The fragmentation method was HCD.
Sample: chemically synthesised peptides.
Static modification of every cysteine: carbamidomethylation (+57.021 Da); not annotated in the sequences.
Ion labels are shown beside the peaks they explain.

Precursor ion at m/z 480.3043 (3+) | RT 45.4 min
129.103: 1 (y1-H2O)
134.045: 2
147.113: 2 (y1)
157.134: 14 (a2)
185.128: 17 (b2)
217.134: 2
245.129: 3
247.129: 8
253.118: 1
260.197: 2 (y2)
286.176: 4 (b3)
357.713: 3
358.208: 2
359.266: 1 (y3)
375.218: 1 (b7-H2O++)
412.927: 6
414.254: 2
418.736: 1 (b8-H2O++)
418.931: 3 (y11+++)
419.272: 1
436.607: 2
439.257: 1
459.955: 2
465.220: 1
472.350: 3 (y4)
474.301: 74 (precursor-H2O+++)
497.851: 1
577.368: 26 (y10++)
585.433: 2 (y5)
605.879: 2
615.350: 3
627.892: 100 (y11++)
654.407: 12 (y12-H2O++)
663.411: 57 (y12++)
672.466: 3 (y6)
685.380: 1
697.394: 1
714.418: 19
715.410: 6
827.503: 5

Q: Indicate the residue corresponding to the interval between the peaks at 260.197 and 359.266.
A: The two peaks differ by 99.069; this matches valine (V), residue mass 99.068.

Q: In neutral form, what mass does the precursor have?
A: (m/z − 1.00728) × 3 = 1437.891 Da.

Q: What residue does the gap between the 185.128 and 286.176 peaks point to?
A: Measured gap 101.048 versus residue mass 101.048: a match to threonine (T).

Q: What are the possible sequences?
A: LATPRDISLLVIK, 0.99